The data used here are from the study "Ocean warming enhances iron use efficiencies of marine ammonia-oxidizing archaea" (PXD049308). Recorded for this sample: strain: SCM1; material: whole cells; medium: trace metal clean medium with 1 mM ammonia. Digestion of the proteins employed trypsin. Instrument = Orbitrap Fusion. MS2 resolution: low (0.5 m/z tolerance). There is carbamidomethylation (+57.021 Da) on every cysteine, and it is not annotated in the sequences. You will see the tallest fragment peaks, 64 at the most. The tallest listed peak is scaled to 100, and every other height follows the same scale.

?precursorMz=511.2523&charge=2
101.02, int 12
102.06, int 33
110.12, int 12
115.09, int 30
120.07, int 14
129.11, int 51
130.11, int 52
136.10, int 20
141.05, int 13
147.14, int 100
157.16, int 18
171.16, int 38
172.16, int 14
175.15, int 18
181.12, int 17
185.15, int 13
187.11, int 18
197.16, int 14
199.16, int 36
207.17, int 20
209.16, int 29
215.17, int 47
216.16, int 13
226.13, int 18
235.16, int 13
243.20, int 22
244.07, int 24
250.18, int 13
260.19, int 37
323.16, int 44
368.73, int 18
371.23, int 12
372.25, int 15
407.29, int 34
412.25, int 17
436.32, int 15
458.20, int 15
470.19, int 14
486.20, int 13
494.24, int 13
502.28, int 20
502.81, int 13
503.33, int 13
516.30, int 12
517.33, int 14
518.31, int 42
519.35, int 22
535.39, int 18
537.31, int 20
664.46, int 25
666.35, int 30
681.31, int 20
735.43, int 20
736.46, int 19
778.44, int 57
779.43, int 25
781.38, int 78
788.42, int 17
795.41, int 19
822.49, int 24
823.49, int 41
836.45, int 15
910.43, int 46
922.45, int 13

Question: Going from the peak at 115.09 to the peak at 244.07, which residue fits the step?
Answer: Subtraction gives 128.98, which matches the residue mass of glutamate (E) (129.04).

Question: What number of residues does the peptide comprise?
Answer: It has 9 residues.

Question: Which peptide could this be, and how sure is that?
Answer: GGENEQFIK, probability 0.99

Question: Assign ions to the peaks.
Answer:
ion	m/z
b2+	115.09
F immonium	120.07
y1-H2O+	129.11
y1-NH3+	130.11
y1+	147.14
b3-H2O+	226.13
y2-NH3+	243.20
b3+	244.07
y2+	260.19
y3+	407.29
b5-NH3+	470.19
precursor-H2O++	502.28
y4+	535.39
y5+	664.46
y6+	778.44
y6+ M+1	779.43

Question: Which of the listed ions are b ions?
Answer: b2 and b3.

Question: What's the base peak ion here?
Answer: Ion y1+ is the peak at m/z 147.14: the last residue (K), charge 1+.

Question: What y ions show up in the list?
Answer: y1, y2, y3, y4, y5 and y6.

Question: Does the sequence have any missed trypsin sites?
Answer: None were missed.